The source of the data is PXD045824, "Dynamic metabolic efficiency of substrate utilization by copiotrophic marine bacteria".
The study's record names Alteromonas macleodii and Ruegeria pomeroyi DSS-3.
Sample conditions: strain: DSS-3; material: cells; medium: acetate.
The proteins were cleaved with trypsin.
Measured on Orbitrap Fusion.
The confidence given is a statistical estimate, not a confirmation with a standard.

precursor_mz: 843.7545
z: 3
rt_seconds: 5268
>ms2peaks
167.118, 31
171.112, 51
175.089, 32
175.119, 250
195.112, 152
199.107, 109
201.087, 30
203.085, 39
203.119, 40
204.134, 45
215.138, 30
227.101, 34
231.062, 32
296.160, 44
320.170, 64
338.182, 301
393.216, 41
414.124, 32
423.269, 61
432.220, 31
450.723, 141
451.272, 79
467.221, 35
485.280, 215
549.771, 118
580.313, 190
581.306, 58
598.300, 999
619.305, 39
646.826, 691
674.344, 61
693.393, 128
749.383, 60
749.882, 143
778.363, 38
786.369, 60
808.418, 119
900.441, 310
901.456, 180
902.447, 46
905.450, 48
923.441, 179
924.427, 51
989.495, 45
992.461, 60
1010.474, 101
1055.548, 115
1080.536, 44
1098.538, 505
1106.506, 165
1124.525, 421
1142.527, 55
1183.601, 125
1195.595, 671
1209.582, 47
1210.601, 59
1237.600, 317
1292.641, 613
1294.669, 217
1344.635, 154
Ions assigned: 175.119: y1 +R | 432.220: y3 +QE | 674.344: y5 +IE | 900.441: y7 +PE | 450.723: y7 2+ | 1098.538: y9 +PT | 549.771: y9 2+ | 1195.595: y10 +P | 598.300: y10 2+ | 1292.641: y11 +P | 646.826: y11 2+ | 338.182: b3 +ISH | 451.272: b4 +I | 580.313: b5 +E | 693.393: b6 +L | 808.418: b7 +D | 923.441: b8 +D | 1010.474: b9 +S | 1124.525: b10 +N | 1237.600: b11 +L | 619.305: b11 2+ | 786.369: y6-NH3 | 1080.536: y9-H2O | 320.170: b3-H2O | 992.461: b9-H2O | 1106.506: b10-H2O | 423.269: a4 | 167.118: int. PP-CO | 171.112: int. PT-CO | 195.112: int. PP | 199.107: int. PT | 227.101: int. PE | 231.062: int. DD | 296.160: int. PPT | 393.216: int. PPPT | 467.221: int. SHIE
Candidates:
#1 ISHIELDDSNLPPPTPEIEQER [99%]
Formula: C109H173N29O40
Intensity explained: 79%
Backbone bonds with an ion: 15 of 21
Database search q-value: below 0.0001
Protein match: UPF0262 protein SPOA0072 (SPOA0072, Q5LLF5)
Species: Ruegeria pomeroyi